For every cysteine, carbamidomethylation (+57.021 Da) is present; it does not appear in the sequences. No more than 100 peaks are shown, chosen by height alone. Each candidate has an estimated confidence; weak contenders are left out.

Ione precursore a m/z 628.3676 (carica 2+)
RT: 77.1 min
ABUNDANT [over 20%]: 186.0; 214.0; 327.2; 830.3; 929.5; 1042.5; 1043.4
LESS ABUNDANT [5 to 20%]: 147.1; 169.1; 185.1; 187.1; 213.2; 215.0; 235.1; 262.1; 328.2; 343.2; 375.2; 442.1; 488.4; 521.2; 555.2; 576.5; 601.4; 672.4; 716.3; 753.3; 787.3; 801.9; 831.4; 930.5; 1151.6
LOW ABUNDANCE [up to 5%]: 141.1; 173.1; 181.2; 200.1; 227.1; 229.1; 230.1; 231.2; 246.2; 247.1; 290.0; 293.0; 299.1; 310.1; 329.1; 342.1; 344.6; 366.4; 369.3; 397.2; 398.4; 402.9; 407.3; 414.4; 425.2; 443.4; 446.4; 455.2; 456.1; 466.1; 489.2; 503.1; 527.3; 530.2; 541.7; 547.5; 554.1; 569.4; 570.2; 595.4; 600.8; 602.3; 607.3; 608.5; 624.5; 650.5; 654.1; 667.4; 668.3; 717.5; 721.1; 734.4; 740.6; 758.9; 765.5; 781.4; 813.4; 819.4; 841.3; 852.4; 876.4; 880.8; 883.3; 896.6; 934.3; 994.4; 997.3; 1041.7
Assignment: NVLVNDLILDK
ID confidence: high
Formula: C56H98N14O18 | Calculated monoisotopic mass: 1254.7184 Da | Precursor mass error: +1.8 ppm | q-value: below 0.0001 | Species: Filifactor alocis | Neutral mass: 1254.721 Da | Stretches of unproven order: N1-V2
Assigned peaks:
  147.1 y1
  262.1 y2
  375.2 y3
  488.4 y4
  601.4 y5
  716.3 y6
  830.3 y7
  929.5 y8
  1042.5 y9
  214.0 b2
  327.2 b3
  813.4 y7-17
  310.1 b3-17
  186.0 a2
  299.1 a3
  602.3 y5 isotope
  831.4 y7 isotope
  930.5 y8 isotope
  1043.4 y9 isotope

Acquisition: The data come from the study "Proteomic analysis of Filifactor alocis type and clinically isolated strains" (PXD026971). The sample originates from Filifactor alocis. Sample details: material: cells; medium: fastidious anaerobe agar; time: 3 days; extract: tryptic digest (PreOmics iST). For digestion, trypsin was used. Which instrument and fragmentation? Orbitrap Fusion and HCD. Fragments were measured at unit resolution, so match them within 0.5 m/z.